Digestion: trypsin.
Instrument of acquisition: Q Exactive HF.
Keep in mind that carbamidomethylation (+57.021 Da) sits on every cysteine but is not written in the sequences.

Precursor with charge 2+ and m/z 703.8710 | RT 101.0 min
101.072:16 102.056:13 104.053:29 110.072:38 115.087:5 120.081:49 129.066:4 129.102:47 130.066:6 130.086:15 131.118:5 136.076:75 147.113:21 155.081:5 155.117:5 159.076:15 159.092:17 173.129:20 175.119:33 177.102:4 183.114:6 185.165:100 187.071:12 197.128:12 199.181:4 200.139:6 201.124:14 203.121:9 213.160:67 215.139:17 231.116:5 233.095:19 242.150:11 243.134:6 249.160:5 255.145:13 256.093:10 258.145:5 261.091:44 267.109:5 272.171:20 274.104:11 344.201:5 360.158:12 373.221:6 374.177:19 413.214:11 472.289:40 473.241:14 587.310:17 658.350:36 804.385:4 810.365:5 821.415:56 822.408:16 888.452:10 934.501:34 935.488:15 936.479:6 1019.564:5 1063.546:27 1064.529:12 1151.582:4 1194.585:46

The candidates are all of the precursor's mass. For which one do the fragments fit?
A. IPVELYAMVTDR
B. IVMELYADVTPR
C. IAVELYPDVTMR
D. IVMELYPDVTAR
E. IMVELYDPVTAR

B.

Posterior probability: 99%
What each peak is:
m/z 102.056: imm E
m/z 104.053: imm M
m/z 136.076: imm Y
m/z 159.076: internal AD-CO
m/z 173.129: internal VT-CO
m/z 175.119: y1
m/z 183.114: internal VT-H2O
m/z 185.165: a2
m/z 187.071: internal AD
m/z 201.124: internal VT
m/z 203.121: internal VM-CO
m/z 213.160: b2
m/z 215.139: internal EL-CO
m/z 231.116: internal VM
m/z 233.095: internal ME-CO
m/z 243.134: internal EL
m/z 255.145: y2-NH3
m/z 261.091: internal ME
m/z 272.171: y2
m/z 344.201: b3
m/z 360.158: internal VME
m/z 373.221: y3
m/z 374.177: internal MEL
m/z 472.289: y4
m/z 473.241: b4
m/z 587.310: y5
m/z 658.350: y6
m/z 804.385: y7-NH3
m/z 821.415: y7
m/z 934.501: y8
m/z 1063.546: y9
m/z 1194.585: y10